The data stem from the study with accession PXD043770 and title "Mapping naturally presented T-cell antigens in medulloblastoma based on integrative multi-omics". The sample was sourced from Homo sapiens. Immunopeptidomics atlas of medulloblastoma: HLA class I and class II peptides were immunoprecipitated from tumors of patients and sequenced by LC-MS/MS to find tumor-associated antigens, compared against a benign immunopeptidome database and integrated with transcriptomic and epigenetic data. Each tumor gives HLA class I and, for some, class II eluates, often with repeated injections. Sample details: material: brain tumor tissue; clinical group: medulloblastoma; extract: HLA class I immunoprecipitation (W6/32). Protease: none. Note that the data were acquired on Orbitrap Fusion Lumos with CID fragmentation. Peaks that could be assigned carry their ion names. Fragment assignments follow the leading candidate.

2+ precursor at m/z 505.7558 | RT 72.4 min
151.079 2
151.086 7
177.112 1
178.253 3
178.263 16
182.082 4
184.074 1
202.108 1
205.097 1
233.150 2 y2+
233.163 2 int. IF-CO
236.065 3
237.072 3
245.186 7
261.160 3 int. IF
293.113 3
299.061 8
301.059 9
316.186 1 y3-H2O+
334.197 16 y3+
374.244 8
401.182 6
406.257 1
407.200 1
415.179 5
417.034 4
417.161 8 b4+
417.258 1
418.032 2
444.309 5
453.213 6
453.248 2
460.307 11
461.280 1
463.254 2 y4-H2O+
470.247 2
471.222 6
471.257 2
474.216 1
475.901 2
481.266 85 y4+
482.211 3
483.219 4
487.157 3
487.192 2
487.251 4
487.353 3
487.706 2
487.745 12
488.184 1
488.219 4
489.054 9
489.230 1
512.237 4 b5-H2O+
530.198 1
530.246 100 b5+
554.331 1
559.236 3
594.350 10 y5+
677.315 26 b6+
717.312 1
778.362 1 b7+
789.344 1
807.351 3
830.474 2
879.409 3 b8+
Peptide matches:
1) SEAEIFTTL (confidence 0.99)
Mods: none; Monoisotopic mass: 1009.4968 Da; Precursor error: +0.3 ppm; Explained intensity: 57%; Cleavages seen: 5 of 8; Protein match: Fibronectin type-III domain-containing protein 3A (FNDC3A, Q9Y2H6); Residues: 359-367; Residues whose order the peaks leave open: S1-E4